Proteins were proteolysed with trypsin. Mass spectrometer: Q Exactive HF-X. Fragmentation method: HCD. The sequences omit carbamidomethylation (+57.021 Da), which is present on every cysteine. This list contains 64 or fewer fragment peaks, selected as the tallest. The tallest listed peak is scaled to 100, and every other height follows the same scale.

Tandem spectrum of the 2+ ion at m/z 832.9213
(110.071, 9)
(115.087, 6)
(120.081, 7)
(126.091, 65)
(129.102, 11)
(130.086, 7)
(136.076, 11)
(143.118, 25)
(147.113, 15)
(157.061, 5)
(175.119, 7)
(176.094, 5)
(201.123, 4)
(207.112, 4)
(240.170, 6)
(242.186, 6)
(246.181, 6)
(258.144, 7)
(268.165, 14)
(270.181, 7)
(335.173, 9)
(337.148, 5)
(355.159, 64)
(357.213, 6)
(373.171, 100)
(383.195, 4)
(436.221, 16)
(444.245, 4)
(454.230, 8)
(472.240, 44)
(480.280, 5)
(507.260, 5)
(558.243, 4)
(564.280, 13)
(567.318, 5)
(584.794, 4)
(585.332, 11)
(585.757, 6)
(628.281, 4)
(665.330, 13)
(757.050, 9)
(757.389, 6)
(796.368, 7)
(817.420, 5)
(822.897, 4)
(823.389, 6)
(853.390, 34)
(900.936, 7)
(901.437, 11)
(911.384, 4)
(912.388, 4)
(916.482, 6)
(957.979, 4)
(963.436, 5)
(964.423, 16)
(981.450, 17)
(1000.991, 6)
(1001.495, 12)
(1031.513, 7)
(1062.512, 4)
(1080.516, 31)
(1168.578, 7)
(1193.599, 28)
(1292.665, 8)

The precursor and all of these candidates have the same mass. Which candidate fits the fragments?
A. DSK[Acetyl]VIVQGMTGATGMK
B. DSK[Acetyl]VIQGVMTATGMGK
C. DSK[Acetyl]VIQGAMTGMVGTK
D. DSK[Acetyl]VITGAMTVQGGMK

Answer: A

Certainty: confident
Identified fragments:
| m/z | ion |
|---|---|
| 373.17 | b3 |
| 126.09 | Imm-K(ac)-NH3 |
| 355.16 | b3-H2O |
| 472.24 | b4 |
| 853.39 | y9 |
| 1080.52 | y11 |
| 1193.60 | y12 |
| 143.12 | Imm-K(ac) |
| 981.45 | y10 |
| 964.42 | y10-NH3 |
| 436.22 | y4 |
| 147.11 | y1 |
| 665.33 | y7 |
| 564.28 | y6 |
| 129.10 | y1-H2O |
| 335.17 | y3 |
| 1292.67 | y13 |
| 454.23 | b4-H2O |
| 258.14 | internal SK[Acetyl] |
| 270.18 | internal K[Acetyl]V |
| 130.09 | y1-NH3 |
| 796.37 | y8 |
| 242.19 | internal K[Acetyl]V-CO |
| 357.21 | internal SK[Acetyl]V |
| 507.26 | y5 |
| 963.44 | y10-H2O |
| 567.32 | b5-H2O |
| 444.25 | a4 |
| 1062.51 | y11-H2O |